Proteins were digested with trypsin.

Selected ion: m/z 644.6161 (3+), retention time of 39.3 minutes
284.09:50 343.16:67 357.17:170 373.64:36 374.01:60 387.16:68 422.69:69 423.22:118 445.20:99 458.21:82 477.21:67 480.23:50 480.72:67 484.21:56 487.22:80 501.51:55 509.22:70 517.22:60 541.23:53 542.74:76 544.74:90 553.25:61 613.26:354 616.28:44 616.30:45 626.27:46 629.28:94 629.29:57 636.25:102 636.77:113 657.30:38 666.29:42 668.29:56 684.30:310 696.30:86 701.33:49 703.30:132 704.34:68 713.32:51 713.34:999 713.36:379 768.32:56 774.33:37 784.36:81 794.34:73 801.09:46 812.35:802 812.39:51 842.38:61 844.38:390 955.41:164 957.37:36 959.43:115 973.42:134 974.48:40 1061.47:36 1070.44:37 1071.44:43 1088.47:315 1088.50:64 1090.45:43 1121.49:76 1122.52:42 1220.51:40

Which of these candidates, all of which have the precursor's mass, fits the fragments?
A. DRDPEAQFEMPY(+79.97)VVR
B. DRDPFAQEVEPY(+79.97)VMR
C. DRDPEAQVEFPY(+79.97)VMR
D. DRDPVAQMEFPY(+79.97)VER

Candidate A. Ion matches (b and y): 15 for A, 5 for B, 5 for C and 2 for D.

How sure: near certain, 99%
Identified fragments: 357.17: y5++; 387.16: b3+; 422.69: y6++; 484.21: b4+; 487.22: y7++; 544.74: b9++; 613.26: b5+; 616.28: y4+; 666.29: b6-H2O+; 684.30: b6+; 696.30: y5-NH3+; 713.34: y5+; 784.36: a7+; 794.34: b7-H2O+; 812.35: b7+; 844.38: y6+; 955.41: y7-H2O+; 959.43: b8+; 973.42: y7+; 1070.44: b9-H2O+; 1071.44: b9-NH3+; 1088.47: b9+